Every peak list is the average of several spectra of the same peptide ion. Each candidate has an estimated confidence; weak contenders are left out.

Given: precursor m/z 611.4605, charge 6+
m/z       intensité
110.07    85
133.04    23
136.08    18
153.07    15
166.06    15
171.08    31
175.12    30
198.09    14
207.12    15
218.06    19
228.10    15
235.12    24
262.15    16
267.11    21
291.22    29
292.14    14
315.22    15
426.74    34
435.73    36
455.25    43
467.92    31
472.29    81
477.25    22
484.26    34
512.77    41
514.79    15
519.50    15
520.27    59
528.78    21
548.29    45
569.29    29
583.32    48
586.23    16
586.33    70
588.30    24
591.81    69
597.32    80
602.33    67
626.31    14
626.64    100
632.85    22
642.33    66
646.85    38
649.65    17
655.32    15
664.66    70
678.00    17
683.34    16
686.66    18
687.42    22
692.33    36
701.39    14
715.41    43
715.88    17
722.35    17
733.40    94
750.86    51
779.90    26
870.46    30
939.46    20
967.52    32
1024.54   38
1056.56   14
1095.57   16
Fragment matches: 175.12 is y1 +R | 262.15 is y2 +S | 472.29 is y4 +PL | 586.33 is y5 +N | 733.40 is y6 +F | 870.46 is y7 +H | 435.73 is y7²⁺ | 967.52 is y8 +P | 484.26 is y8²⁺ | 1024.54 is y9 +G | 512.77 is y9²⁺ | 1095.57 is y10 +A | 548.29 is y10²⁺ | 591.81 is y11²⁺ +S | 642.33 is y12²⁺ +T | 722.35 is y13²⁺ +C(+57.02) | 750.86 is y14²⁺ +G | 315.22 is b2 +(+144.10)-GL | 602.33 is b5 +TEG | 715.41 is b6 +L | 426.74 is b7²⁺ +H | 455.25 is b8²⁺ +G | 1056.56 is b9 +F | 528.78 is b9²⁺ | 597.32 is b10²⁺ +H | 646.85 is b11²⁺ +V | 477.25 is b12³⁺ +H | 779.90 is b13²⁺ +E | 520.27 is b13³⁺ | 569.29 is b14³⁺ +F | 588.30 is b15³⁺ +G | 939.46 is b16²⁺ +D | 626.64 is b16³⁺ | 664.66 is b17³⁺ +N | 687.42 is a6 | 207.12 is internal PH-CO | 218.06 is internal GC(+57.02) | 235.12 is internal PH | 267.11 is internal HE | 292.14 is internal GPH | 110.07 is imm H | 133.04 is imm C(cam)
Best candidate: (+144.10)-GLTEGLHGFHVHEFGDNTAGC(+57.02)TSAGPHFNPLSR (0.99)
Theoretical neutral mass: 3662.7195 Da
Matched intensity: 79%
Cleavages seen: 27 of 32

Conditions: The analysed material came from Plasmodium falciparum. Fragmentation mode: HCD.